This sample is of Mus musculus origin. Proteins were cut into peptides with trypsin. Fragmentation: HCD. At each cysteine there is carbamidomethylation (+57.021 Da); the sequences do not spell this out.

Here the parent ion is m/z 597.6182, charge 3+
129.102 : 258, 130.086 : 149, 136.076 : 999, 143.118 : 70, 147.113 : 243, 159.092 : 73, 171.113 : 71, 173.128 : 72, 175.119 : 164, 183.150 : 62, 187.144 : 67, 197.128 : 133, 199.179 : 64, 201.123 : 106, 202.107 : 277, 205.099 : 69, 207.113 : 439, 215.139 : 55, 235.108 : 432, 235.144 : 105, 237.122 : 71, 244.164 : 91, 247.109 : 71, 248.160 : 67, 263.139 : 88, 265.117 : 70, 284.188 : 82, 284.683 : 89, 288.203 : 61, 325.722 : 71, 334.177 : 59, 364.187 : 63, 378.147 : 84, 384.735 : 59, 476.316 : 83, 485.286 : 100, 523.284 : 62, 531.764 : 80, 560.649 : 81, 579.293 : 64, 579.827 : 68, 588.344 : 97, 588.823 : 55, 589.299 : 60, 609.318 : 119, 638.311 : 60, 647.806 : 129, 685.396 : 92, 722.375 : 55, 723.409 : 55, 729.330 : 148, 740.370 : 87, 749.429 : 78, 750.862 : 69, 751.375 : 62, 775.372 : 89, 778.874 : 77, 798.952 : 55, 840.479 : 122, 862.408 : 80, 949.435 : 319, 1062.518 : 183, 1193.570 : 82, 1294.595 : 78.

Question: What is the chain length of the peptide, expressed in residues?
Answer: It contains 15 residues.

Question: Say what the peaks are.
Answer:
ion	m/z
y1-H2O	129.102
y1-NH3	130.086
immonium Y	136.076
int(AV-CO)	143.118
y1	147.113
int(AV)	171.113
int(IS-CO)	173.128
int(IS)	201.123
a2	207.113
b2	235.108
int(VY-CO)	235.144
int(YT-CO)	237.122
int(YT-H2O)	247.109
y2	248.160
int(VY)	263.139
int(YT)	265.117
b3	334.177
int(VYT)	364.187
y4	523.284
y9 2+	531.764
y5	638.311
y11 2+	647.806
b6	729.330
y6	775.372
y13 2+	778.874
y7	862.408
y8	949.435
y9	1062.518
y10	1193.570
y11	1294.595

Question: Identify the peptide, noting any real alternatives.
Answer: {"YAVYTMISSHDQFTK": "99%"}

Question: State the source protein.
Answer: Integrin alpha-X (Itgax, Q9QXH4), residues 932 to 946.

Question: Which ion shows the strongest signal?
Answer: m/z 136.076 corresponds to immonium Y, i.e. the immonium ion of tyrosine.

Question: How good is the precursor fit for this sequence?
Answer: The error is -1.0 ppm relative to the theoretical m/z of 597.6188.

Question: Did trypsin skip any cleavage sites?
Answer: Zero.